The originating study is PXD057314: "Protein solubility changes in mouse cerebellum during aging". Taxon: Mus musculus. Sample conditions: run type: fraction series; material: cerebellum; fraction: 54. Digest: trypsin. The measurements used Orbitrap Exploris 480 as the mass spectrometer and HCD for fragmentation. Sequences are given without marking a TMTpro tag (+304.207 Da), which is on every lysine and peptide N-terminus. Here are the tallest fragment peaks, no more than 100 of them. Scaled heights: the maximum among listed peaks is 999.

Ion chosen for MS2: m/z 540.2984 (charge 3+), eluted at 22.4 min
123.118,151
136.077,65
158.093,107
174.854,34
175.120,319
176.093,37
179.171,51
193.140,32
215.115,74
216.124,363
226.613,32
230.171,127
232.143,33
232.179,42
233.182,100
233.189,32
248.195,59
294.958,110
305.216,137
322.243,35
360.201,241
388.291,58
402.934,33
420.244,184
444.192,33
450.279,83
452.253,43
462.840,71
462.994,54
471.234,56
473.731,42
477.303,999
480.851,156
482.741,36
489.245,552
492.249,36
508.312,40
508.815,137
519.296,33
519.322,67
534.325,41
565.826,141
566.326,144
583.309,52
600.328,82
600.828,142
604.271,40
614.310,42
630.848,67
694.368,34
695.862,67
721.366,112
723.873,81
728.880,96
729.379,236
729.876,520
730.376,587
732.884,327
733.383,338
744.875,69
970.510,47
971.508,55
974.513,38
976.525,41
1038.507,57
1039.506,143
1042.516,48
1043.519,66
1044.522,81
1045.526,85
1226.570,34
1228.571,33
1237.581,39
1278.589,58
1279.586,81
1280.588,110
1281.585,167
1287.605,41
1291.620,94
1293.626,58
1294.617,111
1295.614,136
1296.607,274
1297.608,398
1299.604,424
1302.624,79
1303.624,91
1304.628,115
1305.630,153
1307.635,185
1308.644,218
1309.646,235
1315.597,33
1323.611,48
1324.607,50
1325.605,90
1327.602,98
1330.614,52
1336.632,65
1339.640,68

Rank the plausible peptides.
DYKDEQGR (very high)

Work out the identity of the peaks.
136.08 (Imm-Y); 158.09 (y1-NH3); 175.12 (y1); 215.12 (y2-NH3); 232.14 (y2); 305.22 (intact tag); 360.20 (y3); 420.24 (b1); 471.23 (y4-H2O); 489.25 (y4); 508.31 (b3++); 565.83 (b4++); 566.33 (b4++ iso1); 583.31 (b2); 600.33 (y7++); 604.27 (y5); 694.37 (b6++)

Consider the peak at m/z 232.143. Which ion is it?
That peak, m/z 232.143, is y2: the last 2 residues (GR), charge 1+.

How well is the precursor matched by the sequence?
Theoretical m/z 540.2942; mass error +7.8 ppm.

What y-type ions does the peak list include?
y1, y2, y3, y4, y5 and y7.